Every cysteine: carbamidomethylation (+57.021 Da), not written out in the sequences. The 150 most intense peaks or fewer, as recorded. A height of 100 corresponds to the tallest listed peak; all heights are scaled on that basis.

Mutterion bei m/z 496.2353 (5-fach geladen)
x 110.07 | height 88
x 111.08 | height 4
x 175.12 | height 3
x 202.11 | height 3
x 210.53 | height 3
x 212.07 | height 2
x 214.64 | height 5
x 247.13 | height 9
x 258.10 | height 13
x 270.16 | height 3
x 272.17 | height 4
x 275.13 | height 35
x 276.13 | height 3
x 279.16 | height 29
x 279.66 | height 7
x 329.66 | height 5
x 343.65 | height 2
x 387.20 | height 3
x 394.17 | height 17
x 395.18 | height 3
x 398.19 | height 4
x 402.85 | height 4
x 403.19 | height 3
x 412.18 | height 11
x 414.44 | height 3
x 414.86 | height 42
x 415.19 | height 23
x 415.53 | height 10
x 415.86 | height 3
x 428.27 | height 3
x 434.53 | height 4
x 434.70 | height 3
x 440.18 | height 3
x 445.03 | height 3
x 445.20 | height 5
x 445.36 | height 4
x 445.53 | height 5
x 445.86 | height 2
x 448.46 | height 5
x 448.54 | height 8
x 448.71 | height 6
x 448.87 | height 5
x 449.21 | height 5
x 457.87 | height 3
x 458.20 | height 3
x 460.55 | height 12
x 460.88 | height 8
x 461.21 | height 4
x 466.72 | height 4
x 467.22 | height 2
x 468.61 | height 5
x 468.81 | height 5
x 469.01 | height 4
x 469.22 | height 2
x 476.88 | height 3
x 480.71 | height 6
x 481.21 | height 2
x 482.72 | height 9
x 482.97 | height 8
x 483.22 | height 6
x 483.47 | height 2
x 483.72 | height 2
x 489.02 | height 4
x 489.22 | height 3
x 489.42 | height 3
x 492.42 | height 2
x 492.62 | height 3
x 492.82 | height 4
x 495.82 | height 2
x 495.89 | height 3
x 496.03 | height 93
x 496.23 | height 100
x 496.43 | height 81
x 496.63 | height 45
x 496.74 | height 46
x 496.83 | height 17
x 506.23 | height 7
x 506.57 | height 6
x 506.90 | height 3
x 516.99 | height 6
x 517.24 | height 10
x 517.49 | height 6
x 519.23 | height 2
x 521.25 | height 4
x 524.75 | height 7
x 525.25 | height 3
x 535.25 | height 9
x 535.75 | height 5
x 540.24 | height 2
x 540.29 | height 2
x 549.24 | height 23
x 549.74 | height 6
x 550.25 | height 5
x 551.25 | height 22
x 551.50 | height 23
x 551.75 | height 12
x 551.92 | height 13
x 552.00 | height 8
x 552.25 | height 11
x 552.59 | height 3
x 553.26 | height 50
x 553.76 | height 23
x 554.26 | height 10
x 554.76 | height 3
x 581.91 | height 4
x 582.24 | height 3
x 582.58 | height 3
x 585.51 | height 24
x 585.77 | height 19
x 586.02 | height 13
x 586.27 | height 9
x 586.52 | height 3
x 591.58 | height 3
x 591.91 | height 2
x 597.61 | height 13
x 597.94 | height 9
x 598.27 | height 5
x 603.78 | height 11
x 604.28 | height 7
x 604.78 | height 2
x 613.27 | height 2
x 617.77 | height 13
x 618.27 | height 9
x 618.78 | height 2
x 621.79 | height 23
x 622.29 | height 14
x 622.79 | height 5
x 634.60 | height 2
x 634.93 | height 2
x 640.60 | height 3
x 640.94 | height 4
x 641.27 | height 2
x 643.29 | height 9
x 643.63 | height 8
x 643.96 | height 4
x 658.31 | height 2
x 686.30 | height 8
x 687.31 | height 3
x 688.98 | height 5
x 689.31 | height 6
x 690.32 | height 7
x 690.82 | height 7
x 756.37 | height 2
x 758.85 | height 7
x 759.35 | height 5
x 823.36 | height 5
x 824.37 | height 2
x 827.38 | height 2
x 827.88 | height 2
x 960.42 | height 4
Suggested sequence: HHHHHHHHHYHFSHGSPRR - 0.99
Modifications: none | Molecular formula: C109H141N47O23 | Calculated mass: 2476.1308 Da | Precursor mass error: +3.7 ppm | Share of listed intensity explained: 19% | Cleavages seen: 9 of 18 | Source protein: Voltage-dependent T-type calcium channel subunit alpha-1H (CACNA1H, O95180) | Residues: 520-538 | Residues the ladder does not order: Y10-S16, P17-R18
Fragment annotation:
110.07	H immonium
111.08	H immonium M+1
175.12	y1+
214.64	y3++
247.13	a2+
275.13	b2+
276.13	b2+ M+1
343.65	b5++
394.17	b3-H2O+
395.18	b3-H2O+ M+1
412.18	b3+
428.27	y3+
480.71	b7++
481.21	b7++ M+1
492.82	p-NH3^5
521.25	a4+
540.24	b8-H2O++
549.24	b4+
550.25	b4+ M+1
617.77	b9++
618.27	b9++ M+1
618.78	b9++ M+2
658.31	a5+
686.30	b5+
687.31	b5+ M+1
823.36	b6+
824.37	b6+ M+1
960.42	b7+

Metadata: The biological source of the sample is Homo sapiens. Sample conditions: strain: U2OS; material: cells; method: Q Exactive HF; fraction: F4. Note that fragmentation was by HCD.